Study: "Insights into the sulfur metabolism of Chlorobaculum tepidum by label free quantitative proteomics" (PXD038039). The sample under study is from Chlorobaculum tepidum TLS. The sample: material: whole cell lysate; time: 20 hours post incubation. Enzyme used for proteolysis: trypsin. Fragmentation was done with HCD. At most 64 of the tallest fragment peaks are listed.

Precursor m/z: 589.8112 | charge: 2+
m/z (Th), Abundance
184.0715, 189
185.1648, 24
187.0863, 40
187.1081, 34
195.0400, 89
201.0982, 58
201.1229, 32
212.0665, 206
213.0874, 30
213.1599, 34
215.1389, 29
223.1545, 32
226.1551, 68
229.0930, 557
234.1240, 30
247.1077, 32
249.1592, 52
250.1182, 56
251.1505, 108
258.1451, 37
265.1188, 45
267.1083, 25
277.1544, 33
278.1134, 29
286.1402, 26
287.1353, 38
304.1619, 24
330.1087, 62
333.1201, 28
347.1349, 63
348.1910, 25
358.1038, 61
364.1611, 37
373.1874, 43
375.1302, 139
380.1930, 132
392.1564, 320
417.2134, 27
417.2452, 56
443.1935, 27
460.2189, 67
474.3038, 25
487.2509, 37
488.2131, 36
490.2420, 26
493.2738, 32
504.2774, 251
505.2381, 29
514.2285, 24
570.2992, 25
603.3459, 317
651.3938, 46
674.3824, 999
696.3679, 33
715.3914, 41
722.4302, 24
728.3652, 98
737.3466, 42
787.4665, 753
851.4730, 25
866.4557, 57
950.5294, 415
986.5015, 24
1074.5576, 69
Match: NNYLAVSLER (very high)
Formula: C51H83N15O17
Theoretical neutral mass: 1177.6091 Da
Precursor error: -1.1 ppm
Matched intensity: 71%
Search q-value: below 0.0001
Organism: Chlorobaculum tepidum
Assignments: {"int VS": 187.1081, "a2+": 201.0982, "int SL": 201.1229, "b2-NH3+": 212.0665, "b2+": 229.0930, "int YL-CO": 249.1592, "int NY-CO": 250.1182, "int AVS": 258.1451, "int YL": 277.1544, "int NY": 278.1134, "y2-NH3+": 287.1353, "y2+": 304.1619, "int YLA": 348.1910, "a3+": 364.1611, "b3-NH3+": 375.1302, "b3+": 392.1564, "y3+": 417.2452, "y4-NH3+": 487.2509, "b4-NH3+": 488.2131, "y4+": 504.2774, "b4+": 505.2381, "y5+": 603.3459, "y6+": 674.3824, "y7+": 787.4665, "y8+": 950.5294, "b9-H2O+": 986.5015}